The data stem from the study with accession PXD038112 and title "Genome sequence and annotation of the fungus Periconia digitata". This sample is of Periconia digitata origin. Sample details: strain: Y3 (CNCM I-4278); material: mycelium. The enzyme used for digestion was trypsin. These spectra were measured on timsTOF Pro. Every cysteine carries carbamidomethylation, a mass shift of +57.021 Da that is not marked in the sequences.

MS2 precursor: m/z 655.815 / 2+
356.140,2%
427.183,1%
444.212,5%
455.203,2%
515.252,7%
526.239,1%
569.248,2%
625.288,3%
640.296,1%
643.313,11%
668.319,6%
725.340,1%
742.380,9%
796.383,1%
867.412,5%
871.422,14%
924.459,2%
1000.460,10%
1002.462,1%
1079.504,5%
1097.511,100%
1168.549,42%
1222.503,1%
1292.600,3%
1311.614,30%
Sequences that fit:
- AAAPEEVQAGPDR	0.99
Modifications: none
Chemical formula: C54H87N17O21
Calculated mass: 1309.6262 Da
Matched intensity: 84%
Bond coverage: 8 of 12
From protein: SsDNA binding protein (PDIGIT_LOCUS6390, A0A9W4XUH8)
Residues: 36-48
Organism: Periconia digitata
Measured neutral mass: 1309.615 Da
Termini: one end was not made by the enzyme
Order taken from the database: G10-R13
Explained peaks: y4 444.212; y5 515.252; y6 643.313; y7 742.380; y8 871.422; y9 1000.460; y10 1097.511; y11 1168.549; b6 569.248; b7 668.319; b8 796.383; b9 867.412; y4-NH3 427.183; y6-H2O 625.288; y7-NH3 725.340; y10-H2O 1079.504; int PEE 356.140